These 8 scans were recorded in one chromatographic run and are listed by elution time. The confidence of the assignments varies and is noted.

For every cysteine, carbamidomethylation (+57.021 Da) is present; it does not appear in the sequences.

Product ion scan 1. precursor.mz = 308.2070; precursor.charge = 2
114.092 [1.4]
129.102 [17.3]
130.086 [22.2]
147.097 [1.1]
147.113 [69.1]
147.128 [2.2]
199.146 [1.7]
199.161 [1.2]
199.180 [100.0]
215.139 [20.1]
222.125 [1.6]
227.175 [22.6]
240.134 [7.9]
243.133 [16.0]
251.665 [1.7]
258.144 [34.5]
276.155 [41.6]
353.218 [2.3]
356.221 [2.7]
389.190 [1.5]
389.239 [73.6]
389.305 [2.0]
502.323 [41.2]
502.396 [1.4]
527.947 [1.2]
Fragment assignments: none made
Matches: no reliable match

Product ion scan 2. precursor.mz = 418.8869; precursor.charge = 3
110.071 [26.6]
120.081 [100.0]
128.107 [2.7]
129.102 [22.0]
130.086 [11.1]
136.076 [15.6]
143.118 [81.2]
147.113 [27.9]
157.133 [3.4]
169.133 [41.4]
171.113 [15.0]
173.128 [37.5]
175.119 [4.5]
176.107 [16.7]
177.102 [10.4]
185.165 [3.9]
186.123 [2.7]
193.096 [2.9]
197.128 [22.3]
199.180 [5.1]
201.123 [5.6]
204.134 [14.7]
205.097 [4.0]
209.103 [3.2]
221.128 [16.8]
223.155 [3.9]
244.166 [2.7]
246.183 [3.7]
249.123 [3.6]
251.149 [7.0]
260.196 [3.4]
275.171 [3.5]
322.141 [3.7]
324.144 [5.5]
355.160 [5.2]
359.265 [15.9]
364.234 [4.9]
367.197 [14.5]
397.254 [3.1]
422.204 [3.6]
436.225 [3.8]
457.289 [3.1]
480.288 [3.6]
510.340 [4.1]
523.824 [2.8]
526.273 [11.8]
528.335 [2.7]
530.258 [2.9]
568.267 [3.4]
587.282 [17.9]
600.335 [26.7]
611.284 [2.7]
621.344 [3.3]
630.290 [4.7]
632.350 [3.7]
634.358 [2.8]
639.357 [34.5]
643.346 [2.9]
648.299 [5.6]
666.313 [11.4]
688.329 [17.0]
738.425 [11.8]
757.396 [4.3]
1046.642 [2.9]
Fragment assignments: 120.08 imm. F, 129.10 y1-H2O, 130.09 y1-NH3, 136.08 imm. Y, 147.11 y1, 157.13 a2, 186.12 y2-H2O, 204.13 y2, 322.14 int(YGT), 621.34 y6
Matches:
  ALQYGTVFGNGK | doubtful

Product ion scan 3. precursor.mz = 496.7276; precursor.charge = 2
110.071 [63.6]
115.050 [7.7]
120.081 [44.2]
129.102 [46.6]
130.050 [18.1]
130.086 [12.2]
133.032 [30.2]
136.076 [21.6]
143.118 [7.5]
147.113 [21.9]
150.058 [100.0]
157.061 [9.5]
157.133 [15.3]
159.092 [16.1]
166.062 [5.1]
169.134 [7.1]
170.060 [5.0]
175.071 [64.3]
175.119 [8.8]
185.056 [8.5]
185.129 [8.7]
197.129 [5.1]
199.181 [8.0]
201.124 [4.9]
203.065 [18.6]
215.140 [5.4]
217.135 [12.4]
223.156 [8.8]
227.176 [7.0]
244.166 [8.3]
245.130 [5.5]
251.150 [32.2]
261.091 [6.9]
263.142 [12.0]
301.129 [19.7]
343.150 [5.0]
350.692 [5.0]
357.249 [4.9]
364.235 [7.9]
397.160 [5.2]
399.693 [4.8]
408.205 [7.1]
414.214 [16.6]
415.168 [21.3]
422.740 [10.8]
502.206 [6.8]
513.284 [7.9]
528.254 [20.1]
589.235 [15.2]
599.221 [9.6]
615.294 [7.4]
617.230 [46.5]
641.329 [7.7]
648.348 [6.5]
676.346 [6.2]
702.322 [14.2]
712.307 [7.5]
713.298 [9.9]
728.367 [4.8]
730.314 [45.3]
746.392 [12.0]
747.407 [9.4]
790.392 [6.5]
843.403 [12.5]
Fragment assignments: none made
Matches: none found

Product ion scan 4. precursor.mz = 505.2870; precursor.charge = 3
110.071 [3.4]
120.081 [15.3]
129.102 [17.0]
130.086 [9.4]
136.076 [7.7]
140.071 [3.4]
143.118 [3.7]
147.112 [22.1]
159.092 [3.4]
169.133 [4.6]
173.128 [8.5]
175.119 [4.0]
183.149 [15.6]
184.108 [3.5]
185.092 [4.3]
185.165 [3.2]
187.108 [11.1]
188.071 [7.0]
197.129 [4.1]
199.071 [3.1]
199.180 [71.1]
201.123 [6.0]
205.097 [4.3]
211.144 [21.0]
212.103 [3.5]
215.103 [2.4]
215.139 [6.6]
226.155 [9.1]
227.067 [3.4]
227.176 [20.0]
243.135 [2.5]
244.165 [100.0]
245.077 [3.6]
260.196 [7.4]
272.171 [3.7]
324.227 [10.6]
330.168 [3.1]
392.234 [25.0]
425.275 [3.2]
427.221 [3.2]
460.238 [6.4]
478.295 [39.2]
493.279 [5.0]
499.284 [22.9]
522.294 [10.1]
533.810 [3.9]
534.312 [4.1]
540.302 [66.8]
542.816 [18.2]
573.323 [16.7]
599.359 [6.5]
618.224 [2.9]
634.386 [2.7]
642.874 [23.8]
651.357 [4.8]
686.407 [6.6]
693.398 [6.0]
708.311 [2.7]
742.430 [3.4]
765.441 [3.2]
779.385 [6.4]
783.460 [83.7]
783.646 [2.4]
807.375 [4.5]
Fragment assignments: 120.08 imm. F, 175.12 y1, 212.10 b2-H2O, 272.17 y2, 478.30 y8(2+), 499.28 parent-H2O(3+), 533.81 y9-H2O(2+), 534.31 y9-H2O(2+) 13C, 542.82 y9(2+), 599.36 y10(2+), 642.87 y11(2+), 693.40 y12(2+), 742.43 y6-NH3
Matches:
  QTSLEPVAFRLPR | confident
Formula: C68H112N20O19 | Precursor mass error: -1.4 ppm | Explained intensity: 19% | Cleavages seen: 7 of 12 | Residues whose order the peaks leave open: P6-L11

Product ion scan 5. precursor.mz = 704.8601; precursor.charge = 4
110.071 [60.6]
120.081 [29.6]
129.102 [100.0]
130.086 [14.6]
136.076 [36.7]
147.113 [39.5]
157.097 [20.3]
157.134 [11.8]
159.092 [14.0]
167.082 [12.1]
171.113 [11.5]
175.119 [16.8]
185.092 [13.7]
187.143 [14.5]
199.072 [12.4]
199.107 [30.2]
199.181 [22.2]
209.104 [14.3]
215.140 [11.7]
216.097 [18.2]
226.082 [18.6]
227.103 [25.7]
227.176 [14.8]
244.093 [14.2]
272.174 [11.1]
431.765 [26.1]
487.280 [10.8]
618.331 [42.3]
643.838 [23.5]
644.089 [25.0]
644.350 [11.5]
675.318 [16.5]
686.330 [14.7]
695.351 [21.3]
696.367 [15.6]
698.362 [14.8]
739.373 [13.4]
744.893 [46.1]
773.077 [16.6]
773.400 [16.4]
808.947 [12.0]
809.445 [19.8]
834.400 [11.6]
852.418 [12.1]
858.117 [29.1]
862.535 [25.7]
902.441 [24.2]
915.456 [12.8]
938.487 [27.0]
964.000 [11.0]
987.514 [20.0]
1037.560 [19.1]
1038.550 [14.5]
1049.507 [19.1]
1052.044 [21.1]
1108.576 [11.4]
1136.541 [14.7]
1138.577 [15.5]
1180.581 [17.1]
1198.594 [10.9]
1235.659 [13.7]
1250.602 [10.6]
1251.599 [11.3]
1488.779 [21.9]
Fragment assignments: none made
Matches: no peptide assigned

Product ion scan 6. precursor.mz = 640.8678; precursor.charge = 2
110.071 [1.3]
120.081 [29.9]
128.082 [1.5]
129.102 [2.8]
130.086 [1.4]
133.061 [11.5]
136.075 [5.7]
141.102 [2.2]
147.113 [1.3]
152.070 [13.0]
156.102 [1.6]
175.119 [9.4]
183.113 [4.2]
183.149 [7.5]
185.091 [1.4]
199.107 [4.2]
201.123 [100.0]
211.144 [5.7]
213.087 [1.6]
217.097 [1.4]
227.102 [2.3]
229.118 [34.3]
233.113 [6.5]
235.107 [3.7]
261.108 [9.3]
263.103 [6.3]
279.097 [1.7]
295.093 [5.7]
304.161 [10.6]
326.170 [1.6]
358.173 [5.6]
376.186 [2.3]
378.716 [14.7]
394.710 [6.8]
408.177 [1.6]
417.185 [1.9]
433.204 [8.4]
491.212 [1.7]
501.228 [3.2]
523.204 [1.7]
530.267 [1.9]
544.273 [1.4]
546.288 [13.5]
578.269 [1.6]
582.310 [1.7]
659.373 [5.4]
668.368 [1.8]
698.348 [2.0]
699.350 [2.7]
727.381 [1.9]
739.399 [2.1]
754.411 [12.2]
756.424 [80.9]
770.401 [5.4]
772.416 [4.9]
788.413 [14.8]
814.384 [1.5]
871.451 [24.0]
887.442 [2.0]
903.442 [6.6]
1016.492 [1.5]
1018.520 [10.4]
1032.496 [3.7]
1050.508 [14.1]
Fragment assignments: none made
Matches: none found

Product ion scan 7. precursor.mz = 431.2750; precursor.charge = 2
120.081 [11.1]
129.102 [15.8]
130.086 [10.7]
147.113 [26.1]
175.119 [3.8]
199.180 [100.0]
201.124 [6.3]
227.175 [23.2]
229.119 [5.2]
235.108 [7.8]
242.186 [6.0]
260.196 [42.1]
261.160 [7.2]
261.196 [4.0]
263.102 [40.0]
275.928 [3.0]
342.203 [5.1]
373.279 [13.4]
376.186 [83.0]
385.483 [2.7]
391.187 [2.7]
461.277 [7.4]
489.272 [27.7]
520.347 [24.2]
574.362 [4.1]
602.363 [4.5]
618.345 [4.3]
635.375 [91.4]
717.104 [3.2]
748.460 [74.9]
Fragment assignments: 120.08 imm. F, 129.10 y1-H2O, 130.09 y1-NH3, 147.11 y1, 199.18 a2, 201.12 int(LD-CO), 227.18 b2, 229.12 int(LD), 235.11 int(DF-CO), 242.19 y2-H2O, 260.20 y2, 261.16 int(FL), 263.10 int(DF), 342.20 b3, 373.28 y3, 376.19 int(LDF), 461.28 a4, 489.27 b4, 520.35 y4, 618.35 y5-NH3, 635.38 y5, 748.46 y6
Matches:
  LLDFLIK | leaning
  IIDFIIK | doubtful
These differ only by I and L, which have the same mass.

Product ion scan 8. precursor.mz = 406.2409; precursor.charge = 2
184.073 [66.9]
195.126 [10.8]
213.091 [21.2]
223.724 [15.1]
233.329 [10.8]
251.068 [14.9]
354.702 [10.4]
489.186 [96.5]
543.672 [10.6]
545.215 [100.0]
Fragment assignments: none made
Matches: unknown

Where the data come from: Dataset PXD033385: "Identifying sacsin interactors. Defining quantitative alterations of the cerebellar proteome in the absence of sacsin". Species in the dataset: Homo sapiens and Mus musculus. Experimental condition: strain: C57BL/6; material: cerebellum; genotype: Sacs knockout; extract: whole tissue lysate (8 M urea); method: Orbitrap Exploris 480. Protein digestion was performed with trypsin. The method of fragmentation was HCD.